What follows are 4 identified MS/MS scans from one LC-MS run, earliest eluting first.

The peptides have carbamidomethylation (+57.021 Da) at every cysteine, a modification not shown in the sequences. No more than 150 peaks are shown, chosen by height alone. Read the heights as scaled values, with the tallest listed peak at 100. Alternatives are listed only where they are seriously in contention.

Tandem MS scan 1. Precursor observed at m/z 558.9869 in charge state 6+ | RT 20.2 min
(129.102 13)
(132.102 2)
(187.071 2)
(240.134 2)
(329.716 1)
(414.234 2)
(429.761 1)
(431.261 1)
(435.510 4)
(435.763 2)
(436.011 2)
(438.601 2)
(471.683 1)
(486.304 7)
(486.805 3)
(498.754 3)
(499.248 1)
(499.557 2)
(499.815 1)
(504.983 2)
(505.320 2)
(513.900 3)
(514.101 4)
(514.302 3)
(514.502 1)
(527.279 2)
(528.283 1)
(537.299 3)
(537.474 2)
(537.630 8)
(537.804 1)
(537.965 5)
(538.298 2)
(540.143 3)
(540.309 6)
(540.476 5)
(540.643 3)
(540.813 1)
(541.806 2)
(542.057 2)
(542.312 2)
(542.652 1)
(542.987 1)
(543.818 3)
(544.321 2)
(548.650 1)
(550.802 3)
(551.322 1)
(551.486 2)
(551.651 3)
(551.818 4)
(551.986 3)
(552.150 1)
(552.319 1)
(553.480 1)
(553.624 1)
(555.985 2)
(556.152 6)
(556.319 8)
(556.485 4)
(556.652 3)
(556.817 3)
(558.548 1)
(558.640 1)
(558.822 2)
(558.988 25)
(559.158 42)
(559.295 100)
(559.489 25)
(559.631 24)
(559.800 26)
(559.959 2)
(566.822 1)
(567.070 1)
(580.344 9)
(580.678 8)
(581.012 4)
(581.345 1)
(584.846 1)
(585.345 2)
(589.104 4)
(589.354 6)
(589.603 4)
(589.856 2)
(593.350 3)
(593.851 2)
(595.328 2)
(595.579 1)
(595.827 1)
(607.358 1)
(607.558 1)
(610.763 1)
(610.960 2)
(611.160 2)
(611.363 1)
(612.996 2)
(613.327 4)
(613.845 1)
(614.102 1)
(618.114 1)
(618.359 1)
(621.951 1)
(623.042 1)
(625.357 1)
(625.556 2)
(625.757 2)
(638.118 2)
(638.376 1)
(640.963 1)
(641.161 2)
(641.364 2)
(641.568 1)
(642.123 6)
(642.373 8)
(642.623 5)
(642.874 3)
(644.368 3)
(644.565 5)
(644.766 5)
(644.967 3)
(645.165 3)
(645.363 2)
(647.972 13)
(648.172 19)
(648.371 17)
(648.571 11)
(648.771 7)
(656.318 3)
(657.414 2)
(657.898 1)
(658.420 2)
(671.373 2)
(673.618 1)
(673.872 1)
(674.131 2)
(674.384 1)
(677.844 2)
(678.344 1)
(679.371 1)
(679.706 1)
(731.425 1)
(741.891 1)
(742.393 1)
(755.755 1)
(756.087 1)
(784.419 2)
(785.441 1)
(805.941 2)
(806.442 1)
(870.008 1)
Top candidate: (ac)-AGEKVEKPDTKEKKPEAKKVDAGGKVKKGNL - high, 99%
Mods: acetylation on the N-terminus; Stretches of unproven order: G2-V5, P8-D9, T10-K11, P15-E16, A17-K18, A22-K25, V26-K27, K28-N30
Ion assignments:
132.102 → y1
431.261 → y4
658.420 → y6
329.716 → y6²⁺
486.304 → y10²⁺
543.818 → y11²⁺
593.350 → y12²⁺
438.601 → y13³⁺
504.983 → y15³⁺
870.008 → y17²⁺
580.344 → y17³⁺
623.042 → y18³⁺
540.143 → y30⁶⁺
527.279 → b5
656.318 → b6
784.419 → b7
498.754 → b9²⁺
613.327 → b11²⁺
677.844 → b12²⁺
741.891 → b13²⁺
805.941 → b14²⁺
537.630 → b14³⁺
612.996 → b16³⁺
679.371 → b18³⁺
414.234 → y4-NH3
555.985 → prec-H2O⁶⁺
556.152 → prec-NH3⁶⁺
558.988 → prec⁶⁺
486.805 → y10²⁺+i
505.320 → y15³⁺+i
528.283 → b5+i
537.965 → b14³⁺+i
538.298 → b14³⁺+2i
540.309 → y30⁶⁺+i
540.476 → y30⁶⁺+2i
540.643 → y30⁶⁺+3i
544.321 → y11²⁺+i
556.319 → prec-NH3⁶⁺+i
556.485 → prec-NH3⁶⁺+2i
556.652 → prec-NH3⁶⁺+3i
559.158 → prec⁶⁺+i
580.678 → y17³⁺+i
581.012 → y17³⁺+2i
581.345 → y17³⁺+3i
593.851 → y12²⁺+i
678.344 → b12²⁺+i
679.706 → b18³⁺+i
742.393 → b13²⁺+i
806.442 → b14²⁺+i

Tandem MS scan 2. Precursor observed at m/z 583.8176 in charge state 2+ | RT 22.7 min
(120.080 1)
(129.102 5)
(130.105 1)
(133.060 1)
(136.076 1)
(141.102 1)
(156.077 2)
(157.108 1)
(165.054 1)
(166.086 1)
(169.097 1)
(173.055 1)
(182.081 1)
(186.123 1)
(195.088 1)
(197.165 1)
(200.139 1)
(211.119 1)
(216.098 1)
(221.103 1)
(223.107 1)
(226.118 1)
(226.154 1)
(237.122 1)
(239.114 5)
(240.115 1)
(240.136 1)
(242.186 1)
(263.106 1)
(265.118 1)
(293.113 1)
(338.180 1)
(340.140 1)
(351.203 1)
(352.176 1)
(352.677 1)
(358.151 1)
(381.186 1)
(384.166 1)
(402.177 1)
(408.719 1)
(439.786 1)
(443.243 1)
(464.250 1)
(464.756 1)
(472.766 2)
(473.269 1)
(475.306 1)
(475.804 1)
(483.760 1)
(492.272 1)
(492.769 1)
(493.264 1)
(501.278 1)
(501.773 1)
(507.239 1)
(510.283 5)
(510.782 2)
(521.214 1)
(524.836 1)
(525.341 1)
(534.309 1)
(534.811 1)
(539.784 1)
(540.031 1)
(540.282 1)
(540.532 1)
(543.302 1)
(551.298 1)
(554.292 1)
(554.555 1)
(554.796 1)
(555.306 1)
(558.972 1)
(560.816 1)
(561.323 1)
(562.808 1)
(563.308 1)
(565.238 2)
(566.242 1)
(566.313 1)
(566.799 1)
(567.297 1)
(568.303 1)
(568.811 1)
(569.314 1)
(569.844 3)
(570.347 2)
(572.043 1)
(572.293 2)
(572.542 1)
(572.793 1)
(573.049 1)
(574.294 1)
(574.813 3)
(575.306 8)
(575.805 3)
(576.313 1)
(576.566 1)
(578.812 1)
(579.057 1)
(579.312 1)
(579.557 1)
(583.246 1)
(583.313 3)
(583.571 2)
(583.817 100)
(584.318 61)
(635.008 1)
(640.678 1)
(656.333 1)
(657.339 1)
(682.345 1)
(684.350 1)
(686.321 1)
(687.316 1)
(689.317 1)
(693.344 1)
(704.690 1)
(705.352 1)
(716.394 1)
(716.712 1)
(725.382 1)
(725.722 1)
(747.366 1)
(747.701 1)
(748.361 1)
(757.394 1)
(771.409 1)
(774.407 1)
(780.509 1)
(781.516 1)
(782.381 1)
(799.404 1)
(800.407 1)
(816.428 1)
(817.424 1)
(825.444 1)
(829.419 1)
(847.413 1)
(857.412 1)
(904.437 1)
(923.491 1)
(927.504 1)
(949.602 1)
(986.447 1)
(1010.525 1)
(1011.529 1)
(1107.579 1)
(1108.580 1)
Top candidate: RSSRSEIKGF - high, 99%
Mods: none; Stretches of unproven order: S3-E6
Ion assignments:
166.086 → y1
223.107 → y2
351.203 → y3
923.491 → y8
1010.525 → y9
352.176 → b6²⁺
816.428 → b7
408.719 → b7²⁺
472.766 → b8²⁺
501.278 → b9²⁺
686.321 → b6-NH3
799.404 → b7-NH3
927.504 → b8-NH3
464.250 → b8-NH3²⁺
492.272 → b9-H2O²⁺
492.769 → b9-NH3²⁺
574.813 → prec-H2O²⁺
575.306 → prec-NH3²⁺
583.817 → prec²⁺
120.080 → imm F
352.677 → b6²⁺+i
473.269 → b8²⁺+i
575.805 → prec-NH3²⁺+i
584.318 → prec²⁺+i
800.407 → b7-NH3+i
817.424 → b7+i
1011.529 → y9+i

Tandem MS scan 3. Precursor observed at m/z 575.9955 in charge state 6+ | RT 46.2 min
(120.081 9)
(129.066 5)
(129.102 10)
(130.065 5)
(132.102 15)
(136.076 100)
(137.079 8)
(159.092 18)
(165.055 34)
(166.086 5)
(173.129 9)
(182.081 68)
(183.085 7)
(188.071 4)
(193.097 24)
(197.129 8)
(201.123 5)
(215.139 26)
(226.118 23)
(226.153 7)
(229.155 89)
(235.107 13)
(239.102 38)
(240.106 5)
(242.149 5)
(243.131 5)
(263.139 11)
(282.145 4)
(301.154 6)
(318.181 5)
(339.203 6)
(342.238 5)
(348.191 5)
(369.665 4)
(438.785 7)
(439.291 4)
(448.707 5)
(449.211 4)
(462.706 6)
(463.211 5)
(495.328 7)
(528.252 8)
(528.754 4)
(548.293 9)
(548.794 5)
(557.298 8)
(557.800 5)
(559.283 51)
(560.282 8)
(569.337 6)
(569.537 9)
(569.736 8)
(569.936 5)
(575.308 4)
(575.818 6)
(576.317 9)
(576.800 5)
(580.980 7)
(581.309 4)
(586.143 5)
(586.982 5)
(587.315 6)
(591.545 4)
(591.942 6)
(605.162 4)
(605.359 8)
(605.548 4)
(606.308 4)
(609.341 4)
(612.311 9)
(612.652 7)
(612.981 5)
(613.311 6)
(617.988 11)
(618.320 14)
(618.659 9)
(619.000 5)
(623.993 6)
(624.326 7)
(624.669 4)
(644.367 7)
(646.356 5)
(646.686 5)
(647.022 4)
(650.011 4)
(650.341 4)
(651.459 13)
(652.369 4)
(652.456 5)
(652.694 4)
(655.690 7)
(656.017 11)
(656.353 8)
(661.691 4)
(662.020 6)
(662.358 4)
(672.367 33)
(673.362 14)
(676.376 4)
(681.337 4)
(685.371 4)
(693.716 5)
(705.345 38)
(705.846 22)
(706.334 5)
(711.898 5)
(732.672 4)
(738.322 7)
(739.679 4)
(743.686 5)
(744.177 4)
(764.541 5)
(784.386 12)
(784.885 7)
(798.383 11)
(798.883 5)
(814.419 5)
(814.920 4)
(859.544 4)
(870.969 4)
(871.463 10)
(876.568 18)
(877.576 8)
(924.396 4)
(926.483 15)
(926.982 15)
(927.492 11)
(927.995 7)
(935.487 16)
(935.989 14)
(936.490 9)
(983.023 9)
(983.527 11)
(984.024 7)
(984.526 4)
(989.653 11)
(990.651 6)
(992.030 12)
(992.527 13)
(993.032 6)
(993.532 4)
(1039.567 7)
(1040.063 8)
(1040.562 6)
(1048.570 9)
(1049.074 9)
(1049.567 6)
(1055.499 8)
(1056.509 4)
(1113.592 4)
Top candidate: EITEQRKIDQKAVDSQILPKIKAIPQLQGY - fairly high, 90%
Mods: none; Stretches of unproven order: E1-I2, T3-D9, Q10-K11, A12-S15, P19-Q28
Ion assignments:
182.081 → y1
239.102 → y2
243.131 → b2
1113.592 → b9
557.298 → b9²⁺
685.371 → b11²⁺
871.463 → b15²⁺
935.487 → b16²⁺
623.993 → b16³⁺
992.030 → b17²⁺
661.691 → b17³⁺
1048.570 → b18²⁺
548.293 → b9-H2O²⁺
676.376 → b11-H2O²⁺
926.483 → b16-H2O²⁺
983.023 → b17-H2O²⁺
1039.567 → b18-H2O²⁺
215.139 → a2
339.203 → internal-IPQ
651.459 → internal-PKIKAI
136.076 → imm Y
137.079 → imm Y+i
183.085 → y1+i
240.106 → y2+i
548.794 → b9-H2O²⁺+i
557.800 → b9²⁺+i
624.326 → b16³⁺+i
652.456 → internal-PKIKAI+i
662.020 → b17³⁺+i
662.358 → b17³⁺+2i
926.982 → b16-H2O²⁺+i
935.989 → b16²⁺+i
936.490 → b16²⁺+2i
983.527 → b17-H2O²⁺+i
984.024 → b17-H2O²⁺+2i
984.526 → b17-H2O²⁺+3i
992.527 → b17²⁺+i
993.032 → b17²⁺+2i
993.532 → b17²⁺+3i
1040.063 → b18-H2O²⁺+i
1040.562 → b18-H2O²⁺+2i
1049.074 → b18²⁺+i
1049.567 → b18²⁺+2i

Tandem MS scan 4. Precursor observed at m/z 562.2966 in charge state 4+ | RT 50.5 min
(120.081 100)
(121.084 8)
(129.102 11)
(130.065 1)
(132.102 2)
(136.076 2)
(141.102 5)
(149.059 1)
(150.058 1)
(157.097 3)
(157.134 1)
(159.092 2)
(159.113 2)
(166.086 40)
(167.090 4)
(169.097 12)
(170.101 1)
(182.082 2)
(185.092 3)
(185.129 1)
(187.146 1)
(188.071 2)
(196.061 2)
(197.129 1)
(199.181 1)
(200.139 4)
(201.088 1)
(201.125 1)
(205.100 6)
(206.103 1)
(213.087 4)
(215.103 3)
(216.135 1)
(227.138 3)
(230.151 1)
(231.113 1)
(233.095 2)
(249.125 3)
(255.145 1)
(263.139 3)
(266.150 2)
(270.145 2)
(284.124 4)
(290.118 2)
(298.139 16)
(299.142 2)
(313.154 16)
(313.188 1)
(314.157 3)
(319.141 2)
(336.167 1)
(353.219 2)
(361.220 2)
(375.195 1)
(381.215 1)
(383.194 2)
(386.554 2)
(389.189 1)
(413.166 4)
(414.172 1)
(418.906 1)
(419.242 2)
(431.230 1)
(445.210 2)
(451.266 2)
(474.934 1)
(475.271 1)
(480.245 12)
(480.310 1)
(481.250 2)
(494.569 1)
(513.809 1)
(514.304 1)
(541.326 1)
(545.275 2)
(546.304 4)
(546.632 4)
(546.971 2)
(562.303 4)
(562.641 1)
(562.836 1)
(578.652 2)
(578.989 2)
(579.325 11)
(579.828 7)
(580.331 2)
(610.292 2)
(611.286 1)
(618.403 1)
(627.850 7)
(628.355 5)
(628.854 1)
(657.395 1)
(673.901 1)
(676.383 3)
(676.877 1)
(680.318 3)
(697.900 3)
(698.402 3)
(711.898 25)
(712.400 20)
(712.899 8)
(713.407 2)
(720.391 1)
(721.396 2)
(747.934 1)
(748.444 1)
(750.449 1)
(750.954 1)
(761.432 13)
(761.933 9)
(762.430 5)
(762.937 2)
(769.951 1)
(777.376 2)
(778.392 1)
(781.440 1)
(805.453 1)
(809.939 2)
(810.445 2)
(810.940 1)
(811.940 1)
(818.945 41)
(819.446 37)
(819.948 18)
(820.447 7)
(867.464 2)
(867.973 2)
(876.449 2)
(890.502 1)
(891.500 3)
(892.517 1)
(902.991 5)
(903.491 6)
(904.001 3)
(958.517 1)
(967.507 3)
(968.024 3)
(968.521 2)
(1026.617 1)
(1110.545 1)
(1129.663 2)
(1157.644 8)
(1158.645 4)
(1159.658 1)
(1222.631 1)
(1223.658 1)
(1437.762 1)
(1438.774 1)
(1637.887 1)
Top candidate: AKSKIERVNMPPAVDPAEFF - high, 99%
Mods: none; Stretches of unproven order: A1-K2, S3-E6, R7-N9
Ion assignments:
166.086 → y1
313.154 → y2
610.292 → y5
200.139 → b2
657.395 → b6
1026.617 → b9
513.809 → b9²⁺
1157.644 → b10
579.325 → b10²⁺
386.554 → b10³⁺
627.850 → b11²⁺
418.906 → b11³⁺
676.383 → b12²⁺
711.898 → b13²⁺
474.934 → b13³⁺
761.432 → b14²⁺
818.945 → b15²⁺
546.304 → b15³⁺
867.464 → b16²⁺
578.652 → b16³⁺
902.991 → b17²⁺
967.507 → b18²⁺
270.145 → b3-NH3
809.939 → b15-H2O²⁺
958.517 → b18-H2O²⁺
141.102 → internal-PA-CO
169.097 → internal-PA
185.092 → internal-DP-CO
201.088 → internal-AE
213.087 → internal-DP
215.103 → internal-VD
216.135 → internal-KS
266.150 → internal-PPA
284.124 → internal-DPA
298.139 → internal-PAE
383.194 → internal-PAVD
413.166 → internal-DPAE
445.210 → internal-PAEF
480.245 → internal-PPAVD
120.081 → imm F
121.084 → imm F+i
167.090 → y1+i
170.101 → internal-PA+i
299.142 → internal-PAE+i
314.157 → y2+i
414.172 → internal-DPAE+i
419.242 → b11³⁺+i
475.271 → b13³⁺+i
481.250 → internal-PPAVD+i
578.989 → b16³⁺+i
579.828 → b10²⁺+i
580.331 → b10²⁺+2i
628.355 → b11²⁺+i
628.854 → b11²⁺+2i
712.400 → b13²⁺+i
712.899 → b13²⁺+2i
761.933 → b14²⁺+i
762.430 → b14²⁺+2i
762.937 → b14²⁺+3i
810.445 → b15-H2O²⁺+i
810.940 → b15-H2O²⁺+2i
819.446 → b15²⁺+i
819.948 → b15²⁺+2i
820.447 → b15²⁺+3i
867.973 → b16²⁺+i
903.491 → b17²⁺+i
904.001 → b17²⁺+2i
1158.645 → b10+i
1159.658 → b10+2i

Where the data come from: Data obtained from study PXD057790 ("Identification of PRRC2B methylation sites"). The sample is from Homo sapiens. Sample conditions: strain: HEK 293T; extract: chymotrypsin digest. Protease: chymotrypsin. Setup: Q Exactive, HCD.